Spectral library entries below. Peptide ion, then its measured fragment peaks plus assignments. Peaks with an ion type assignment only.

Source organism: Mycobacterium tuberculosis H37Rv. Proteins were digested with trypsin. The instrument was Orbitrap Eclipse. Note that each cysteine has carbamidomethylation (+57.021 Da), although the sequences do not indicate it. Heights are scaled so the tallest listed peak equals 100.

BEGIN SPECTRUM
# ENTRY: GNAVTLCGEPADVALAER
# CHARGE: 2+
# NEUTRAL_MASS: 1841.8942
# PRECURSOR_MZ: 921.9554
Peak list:
- 172.072|10 b2
- 243.108|27 b3
- 567.315|11 internal-PADVAL
- 658.391|25 y6
- 773.422|10 y7
- 941.505|100 y9
- 1070.542|10 y10
- 1127.570|55 y11
- 1287.600|63 y12
- 1400.679|27 y13
- 1501.736|18 y14
END SPECTRUM
Confidence: high, 99%

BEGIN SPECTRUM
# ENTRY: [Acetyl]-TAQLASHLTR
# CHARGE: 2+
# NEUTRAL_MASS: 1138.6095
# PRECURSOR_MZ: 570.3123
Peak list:
- 175.119|25 y1
- 197.092|26 b2-H2O
- 200.103|40 internal-AQ
- 242.150|9 internal-QL
- 276.166|10 y2
- 325.150|11 b3-H2O
- 343.162|24 b3
- 389.252|9 y3
- 454.756|24 y8-NH3^2+
- 456.248|16 b4
- 498.787|11 y9^2+
- 526.315|14 y4
- 561.795|12 prec-NH3^2+
- 613.344|43 y5
- 684.381|100 y6
- 797.465|78 y7
- 908.503|12 y8-NH3
- 925.523|27 y8
- 996.565|9 y9
END SPECTRUM
Confidence: high, 99%